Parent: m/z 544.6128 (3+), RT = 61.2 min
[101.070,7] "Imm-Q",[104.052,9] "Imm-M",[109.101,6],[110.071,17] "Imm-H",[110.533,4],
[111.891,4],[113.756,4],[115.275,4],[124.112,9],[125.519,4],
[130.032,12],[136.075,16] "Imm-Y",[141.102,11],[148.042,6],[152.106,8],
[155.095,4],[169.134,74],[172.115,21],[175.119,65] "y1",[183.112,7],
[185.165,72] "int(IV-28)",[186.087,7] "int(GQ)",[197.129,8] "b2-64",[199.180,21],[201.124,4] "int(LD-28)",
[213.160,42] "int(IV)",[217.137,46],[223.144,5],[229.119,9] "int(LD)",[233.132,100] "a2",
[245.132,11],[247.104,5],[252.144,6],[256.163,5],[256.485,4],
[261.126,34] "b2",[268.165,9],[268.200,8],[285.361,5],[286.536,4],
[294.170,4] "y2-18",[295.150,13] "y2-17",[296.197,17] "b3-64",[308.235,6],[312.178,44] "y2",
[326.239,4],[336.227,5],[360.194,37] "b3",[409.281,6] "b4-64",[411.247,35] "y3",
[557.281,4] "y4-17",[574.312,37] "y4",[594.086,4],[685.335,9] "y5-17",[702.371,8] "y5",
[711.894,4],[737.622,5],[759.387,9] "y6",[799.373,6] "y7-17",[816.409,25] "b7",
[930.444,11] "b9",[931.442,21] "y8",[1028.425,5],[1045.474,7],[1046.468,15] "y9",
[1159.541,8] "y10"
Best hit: M[+15.9949]IVILDN[+0.9840]GGQYVHR (99%)
Molecular formula: C71H114N20O22S | Calculated mass: 1630.8137 Da | Share of listed intensity explained: 67% | Backbone bonds with an ion: 12 of 13 | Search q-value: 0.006 | Observed mass: 1630.817 Da | Order not fixed by the main ion series: M1-I2

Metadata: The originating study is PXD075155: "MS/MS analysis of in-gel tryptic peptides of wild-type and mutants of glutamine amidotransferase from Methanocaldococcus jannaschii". Organism(s): Methanocaldococcus jannaschii. The study asks which residues near Asn109 catalyse its conversion to a stable succinimide in Methanocaldococcus jannaschii glutamine amidotransferase (MjGATase). Wild-type and single and double point-mutant proteins were purified, digested in-gel with trypsin and analysed by LC-MS/MS. The goal was to measure the proportions of intact Asn109, succinimide and Asp/isoAsp forms. Sample details: material: purified recombinant glutamine amidotransferase, in-gel tryptic peptides; genotype: D110N substitution. The proteins were cleaved with trypsin. Spectrometer: Q Exactive HF.